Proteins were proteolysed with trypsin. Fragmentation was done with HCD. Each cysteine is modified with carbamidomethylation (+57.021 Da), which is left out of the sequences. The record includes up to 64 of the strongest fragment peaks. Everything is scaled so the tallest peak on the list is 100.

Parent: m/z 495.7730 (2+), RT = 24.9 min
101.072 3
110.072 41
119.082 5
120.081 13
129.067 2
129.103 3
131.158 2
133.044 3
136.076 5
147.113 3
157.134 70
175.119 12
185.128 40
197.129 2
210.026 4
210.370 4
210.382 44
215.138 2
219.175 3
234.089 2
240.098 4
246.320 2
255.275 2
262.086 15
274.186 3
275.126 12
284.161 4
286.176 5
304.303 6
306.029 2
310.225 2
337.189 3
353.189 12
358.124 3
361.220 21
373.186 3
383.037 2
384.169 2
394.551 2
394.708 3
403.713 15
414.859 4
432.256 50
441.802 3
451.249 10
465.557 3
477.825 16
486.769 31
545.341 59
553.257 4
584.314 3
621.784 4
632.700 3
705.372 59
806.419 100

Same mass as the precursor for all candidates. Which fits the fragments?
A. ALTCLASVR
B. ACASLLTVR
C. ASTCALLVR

Choice A, ALTCLASVR. The matched b and y ions number 11 for A, 2 for B and 2 for C.

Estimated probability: 99%
Annotated peaks: y7 at 806.419 | a2 at 157.134 | y5 at 545.341 | y6 at 705.372 | y4 at 432.256 | b2 at 185.128 | precursor-H2O^2+ at 486.769 | y3 at 361.220 | int(TC) at 262.086 | y7^2+ at 403.713 | y6^2+ at 353.189 | y1 at 175.119 | y8-H2O^2+ at 451.249 | b3 at 286.176 | immonium C(cam) at 133.044 | y2 at 274.186 | y7-H2O^2+ at 394.708 | int(LT-H2O) at 197.129 | int(LT) at 215.138 | int(TC-CO) at 234.089